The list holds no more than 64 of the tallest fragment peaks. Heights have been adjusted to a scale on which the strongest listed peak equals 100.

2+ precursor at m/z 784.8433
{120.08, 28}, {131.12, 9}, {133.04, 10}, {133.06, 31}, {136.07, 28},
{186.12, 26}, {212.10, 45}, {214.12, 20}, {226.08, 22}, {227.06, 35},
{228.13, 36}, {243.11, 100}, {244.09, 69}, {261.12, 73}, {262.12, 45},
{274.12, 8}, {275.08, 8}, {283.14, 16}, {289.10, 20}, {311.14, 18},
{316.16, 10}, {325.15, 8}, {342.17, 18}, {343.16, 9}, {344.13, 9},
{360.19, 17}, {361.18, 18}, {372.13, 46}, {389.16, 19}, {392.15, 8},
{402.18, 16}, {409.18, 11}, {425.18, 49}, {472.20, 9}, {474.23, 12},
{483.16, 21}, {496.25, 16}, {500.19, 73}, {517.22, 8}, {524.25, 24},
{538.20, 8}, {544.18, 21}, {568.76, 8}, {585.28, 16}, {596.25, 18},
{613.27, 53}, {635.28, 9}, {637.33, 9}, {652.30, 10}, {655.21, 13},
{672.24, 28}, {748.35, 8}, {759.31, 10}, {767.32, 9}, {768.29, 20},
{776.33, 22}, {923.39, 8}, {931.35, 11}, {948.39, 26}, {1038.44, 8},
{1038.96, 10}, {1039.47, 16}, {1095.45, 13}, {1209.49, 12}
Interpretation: GDPNC(cam)QIYFNVQN
Match confidence: high
Chemical formula: C67H97N19O23S | Mass error: -0.3 ppm | Share of listed intensity explained: 59% | Protein: Insulin-like growth factor-binding protein 1 (IGFBP1, P08833) | Protein positions: 247-259 | Species: Homo sapiens | Observed mass: 1567.672 Da
Matched peaks:
{120.08, 28} Imm-F, {131.12, 9} unknown, {133.04, 10} Imm-C(cam), {133.06, 31} y1, {136.07, 28} Imm-Y,
{186.12, 26} unknown, {212.10, 45} unknown, {214.12, 20} unknown, {226.08, 22} unknown, {227.06, 35} unknown,
{228.13, 36} unknown, {243.11, 100} y2-H2O, {244.09, 69} y2-NH3, {261.12, 73} y2, {262.12, 45} unknown,
{274.12, 8} unknown, {275.08, 8} unknown, {283.14, 16} unknown, {289.10, 20} unknown, {311.14, 18} unknown,
{316.16, 10} unknown, {325.15, 8} unknown, {342.17, 18} y3-H2O, {343.16, 9} y3-NH3, {344.13, 9} unknown,
{360.19, 17} y3, {361.18, 18} FNV internal, {372.13, 46} PNC(cam) internal, {389.16, 19} unknown, {392.15, 8} unknown,
{402.18, 16} C(cam)QI internal, {409.18, 11} unknown, {425.18, 49} YFN internal, {472.20, 9} unknown, {474.23, 12} y4,
{483.16, 21} unknown, {496.25, 16} unknown, {500.19, 73} PNC(cam)Q internal, {517.22, 8} unknown, {524.25, 24} YFNV internal,
{538.20, 8} unknown, {544.18, 21} b5, {568.76, 8} unknown, {585.28, 16} unknown, {596.25, 18} unknown,
{613.27, 53} PNC(cam)QI internal, {635.28, 9} unknown, {637.33, 9} unknown, {652.30, 10} unknown, {655.21, 13} b6-NH3,
{672.24, 28} b6, {748.35, 8} unknown, {759.31, 10} unknown, {767.32, 9} unknown, {768.29, 20} b7-NH3,
{776.33, 22} prec-NH3++, {923.39, 8} unknown, {931.35, 11} b8-NH3, {948.39, 26} b8, {1038.44, 8} unknown,
{1038.96, 10} unknown, {1039.47, 16} unknown, {1095.45, 13} b9, {1209.49, 12} b10

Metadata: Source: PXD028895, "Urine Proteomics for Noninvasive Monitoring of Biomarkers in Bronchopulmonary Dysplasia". Taxon: Homo sapiens. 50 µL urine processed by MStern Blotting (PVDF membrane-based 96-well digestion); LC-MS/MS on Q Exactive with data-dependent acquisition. The sample: material: urine; time: within 72 hours of birth; extract: MStern Blotting tryptic digest. Digestion: trypsin. Setup: Q Exactive, HCD.